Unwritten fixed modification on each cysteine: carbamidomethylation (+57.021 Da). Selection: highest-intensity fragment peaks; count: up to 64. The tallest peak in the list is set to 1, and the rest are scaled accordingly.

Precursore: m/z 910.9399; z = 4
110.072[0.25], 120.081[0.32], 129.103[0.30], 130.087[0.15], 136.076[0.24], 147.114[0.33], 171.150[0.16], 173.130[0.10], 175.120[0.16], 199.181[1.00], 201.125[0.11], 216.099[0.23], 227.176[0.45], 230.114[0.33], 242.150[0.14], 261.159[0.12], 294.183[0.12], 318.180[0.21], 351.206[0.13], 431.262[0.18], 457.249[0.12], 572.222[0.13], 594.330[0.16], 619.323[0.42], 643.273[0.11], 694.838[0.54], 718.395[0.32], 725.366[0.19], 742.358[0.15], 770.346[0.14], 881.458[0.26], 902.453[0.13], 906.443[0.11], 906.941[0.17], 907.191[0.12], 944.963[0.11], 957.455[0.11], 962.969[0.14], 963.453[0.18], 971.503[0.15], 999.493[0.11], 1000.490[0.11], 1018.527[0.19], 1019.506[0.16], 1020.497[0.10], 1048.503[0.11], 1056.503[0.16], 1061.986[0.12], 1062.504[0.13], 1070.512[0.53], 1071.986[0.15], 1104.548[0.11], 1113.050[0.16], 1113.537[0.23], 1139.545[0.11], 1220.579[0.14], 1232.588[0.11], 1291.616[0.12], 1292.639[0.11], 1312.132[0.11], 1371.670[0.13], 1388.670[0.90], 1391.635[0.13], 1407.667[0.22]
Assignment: LITQMQLSLAESEASLGNTNIPASDHYVGPNGFK, carrying a calcium ion in place of two protons (+37.947 Da) at an undetermined site [40%]
Neutral mass: 3639.730 Da
Peaks accounted for:
110.072[0.25] Imm-H, 120.081[0.32] Imm-F, 129.103[0.30] y1-H2O, 130.087[0.15] y1-NH3, 136.076[0.24] Imm-Y, 147.114[0.33] y1, 171.150[0.16] n/a, 173.130[0.10] LS-CO internal, 175.120[0.16] n/a, 199.181[1.00] a2, 201.125[0.11] LS internal, 216.099[0.23] NT internal, 227.176[0.45] b2, 230.114[0.33] TQ internal, 242.150[0.14] QL internal, 261.159[0.12] n/a, 294.183[0.12] y2, 318.180[0.21] n/a, 351.206[0.13] y3, 431.262[0.18] n/a, 457.249[0.12] n/a, 572.222[0.13] n/a, 594.330[0.16] n/a, 619.323[0.42] y6, 643.273[0.11] n/a, 694.838[0.54] y13++, 718.395[0.32] y7, 725.366[0.19] n/a, 742.358[0.15] n/a, 770.346[0.14] n/a, 881.458[0.26] y8, 902.453[0.13] n/a, 906.443[0.11] precursor-H2O++++, 906.941[0.17] y17-H2O++, 907.191[0.12] n/a, 944.963[0.11] n/a, 957.455[0.11] n/a, 962.969[0.14] n/a, 963.453[0.18] n/a, 971.503[0.15] n/a, 999.493[0.11] n/a, 1000.490[0.11] n/a, 1018.527[0.19] y9, 1019.506[0.16] n/a, 1020.497[0.10] n/a, 1048.503[0.11] n/a, 1056.503[0.16] n/a, 1061.986[0.12] n/a, 1062.504[0.13] y30+++, 1070.512[0.53] n/a, 1071.986[0.15] n/a, 1104.548[0.11] n/a, 1113.050[0.16] n/a, 1113.537[0.23] n/a, 1139.545[0.11] n/a, 1220.579[0.14] y11, 1232.588[0.11] n/a, 1291.616[0.12] y12, 1292.639[0.11] n/a, 1312.132[0.11] n/a, 1371.670[0.13] n/a, 1388.670[0.90] y13, 1391.635[0.13] n/a, 1407.667[0.22] n/a

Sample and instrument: The biological material was derived from Homo sapiens. Recorded for this sample: material: integrin adhesion complexes from keratinocytes; time: 72 h culture; extract: DTBP-crosslinked integrin adhesion complex isolation, in-gel trypsin digestion. The peptides come from proteins digested with trypsin. MS/MS acquired on Q Exactive HF.